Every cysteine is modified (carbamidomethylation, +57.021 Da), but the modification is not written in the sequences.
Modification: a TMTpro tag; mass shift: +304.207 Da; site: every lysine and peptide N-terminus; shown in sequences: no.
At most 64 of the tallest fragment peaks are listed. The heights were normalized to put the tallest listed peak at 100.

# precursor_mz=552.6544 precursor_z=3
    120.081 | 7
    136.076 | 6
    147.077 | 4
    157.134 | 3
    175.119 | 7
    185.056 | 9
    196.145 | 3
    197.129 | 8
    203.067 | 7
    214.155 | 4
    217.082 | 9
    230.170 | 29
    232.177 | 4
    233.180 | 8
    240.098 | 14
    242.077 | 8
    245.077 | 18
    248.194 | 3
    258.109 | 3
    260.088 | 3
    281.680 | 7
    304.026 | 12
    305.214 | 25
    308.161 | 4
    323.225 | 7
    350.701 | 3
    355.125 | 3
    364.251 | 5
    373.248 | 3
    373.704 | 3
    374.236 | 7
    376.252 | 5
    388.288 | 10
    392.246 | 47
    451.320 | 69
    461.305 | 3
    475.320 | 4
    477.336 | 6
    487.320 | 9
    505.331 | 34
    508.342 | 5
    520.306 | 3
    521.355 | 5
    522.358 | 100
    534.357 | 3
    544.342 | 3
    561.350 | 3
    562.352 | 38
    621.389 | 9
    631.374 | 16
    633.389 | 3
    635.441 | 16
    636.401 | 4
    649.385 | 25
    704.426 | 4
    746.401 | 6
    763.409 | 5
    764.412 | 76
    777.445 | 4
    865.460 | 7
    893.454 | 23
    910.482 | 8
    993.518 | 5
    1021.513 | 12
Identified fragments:
- 451.320: y1
- 522.358: y2
- 635.441: y3
- 392.246: b1
- 505.331: b2
- 562.352: b3
- 649.385: b4
- 764.412: b5
- 893.454: b6
- 1021.513: b7
- 487.320: b2-H2O
- 544.342: b3-H2O
- 631.374: b4-H2O
- 746.401: b5-H2O
- 364.251: a1
- 477.336: a2
- 534.357: a3
- 621.389: a4
- 865.460: a6
- 993.518: a7
- 185.056: internal SD-H2O
- 203.067: internal SD
- 217.082: internal DE-CO
- 240.098: internal EQ-H2O
- 242.077: internal GSD-H2O
- 245.077: internal DE
- 258.109: internal EQ
- 260.088: internal GSD
- 305.214: cleaved tag
Rank 1: SLGSDEQIAK
Est. probability: 99%
Could also be: nothing close
Theoretical neutral mass: 1654.9387 Da | Mass error: +1.6 ppm | Intensity explained: 75% | Bonds covered: 9 of 9 | Protein match: Peroxisomal acyl-coenzyme A oxidase 2 (Acox2, P97562) | Residues: 128-137 | Taxon: Rattus norvegicus | Observed mass: 1654.941 Da | Order taken from the database: none

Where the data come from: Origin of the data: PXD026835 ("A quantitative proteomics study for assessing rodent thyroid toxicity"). Species: Rattus norvegicus. The digesting enzyme was trypsin. Spectra were recorded on Q Exactive HF using HCD fragmentation.